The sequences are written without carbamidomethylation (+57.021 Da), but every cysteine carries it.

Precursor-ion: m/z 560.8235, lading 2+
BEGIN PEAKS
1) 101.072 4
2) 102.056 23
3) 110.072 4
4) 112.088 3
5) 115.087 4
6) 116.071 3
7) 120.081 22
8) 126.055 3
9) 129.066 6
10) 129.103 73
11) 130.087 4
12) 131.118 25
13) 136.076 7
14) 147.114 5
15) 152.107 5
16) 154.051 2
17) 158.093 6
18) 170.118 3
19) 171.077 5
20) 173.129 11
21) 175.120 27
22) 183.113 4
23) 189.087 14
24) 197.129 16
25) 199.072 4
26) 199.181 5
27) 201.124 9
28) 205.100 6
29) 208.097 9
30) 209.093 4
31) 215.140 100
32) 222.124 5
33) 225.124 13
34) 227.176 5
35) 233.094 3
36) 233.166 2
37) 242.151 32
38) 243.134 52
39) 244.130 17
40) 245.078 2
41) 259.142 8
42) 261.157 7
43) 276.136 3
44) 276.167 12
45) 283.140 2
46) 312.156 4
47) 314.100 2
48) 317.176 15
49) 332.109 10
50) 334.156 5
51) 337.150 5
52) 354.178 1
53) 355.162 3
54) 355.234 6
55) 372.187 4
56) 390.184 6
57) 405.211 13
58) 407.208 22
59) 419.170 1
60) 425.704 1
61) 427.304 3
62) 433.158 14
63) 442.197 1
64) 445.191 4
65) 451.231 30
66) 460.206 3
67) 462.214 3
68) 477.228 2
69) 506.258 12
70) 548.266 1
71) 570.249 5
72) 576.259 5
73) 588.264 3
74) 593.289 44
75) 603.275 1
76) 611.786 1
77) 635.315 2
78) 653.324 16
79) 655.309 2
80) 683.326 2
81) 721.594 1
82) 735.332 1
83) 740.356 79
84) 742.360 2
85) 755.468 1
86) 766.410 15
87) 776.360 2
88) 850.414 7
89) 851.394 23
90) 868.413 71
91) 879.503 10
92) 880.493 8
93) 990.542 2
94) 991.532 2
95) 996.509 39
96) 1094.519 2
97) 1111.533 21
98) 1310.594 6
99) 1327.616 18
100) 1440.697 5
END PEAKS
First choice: LQLLFTSGNK
Estimated probability: 99%
Molecular formula: C51H85N13O15 | Calculated monoisotopic mass: 1119.6288 Da | Mass error: +3.2 ppm | Intensity explained: 22% | Cleavages seen: 7 of 9 | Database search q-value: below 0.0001 | Observed mass: 1119.632 Da | Stretches of unproven order: L1-Q2, S7-G8
Labelled peaks: immonium Q = 101.07 | immonium F = 120.08 | y1-H2O = 129.10 | y1-NH3 = 130.09 | y1 = 147.11 | b2-NH3 = 225.12 | b2 = 242.15 | y2-NH3 = 244.13 | y2 = 261.16 | b3 = 355.23 | y4 = 405.21 | y5 = 506.26 | y6-H2O = 635.32 | y6 = 653.32 | y7 = 766.41 | y8 = 879.50 | y9-NH3 = 990.54

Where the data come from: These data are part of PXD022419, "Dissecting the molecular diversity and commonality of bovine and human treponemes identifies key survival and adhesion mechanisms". Recorded for this sample: material: cell pellet. Proteolysis was carried out with trypsin. The spectra were recorded on Q Exactive.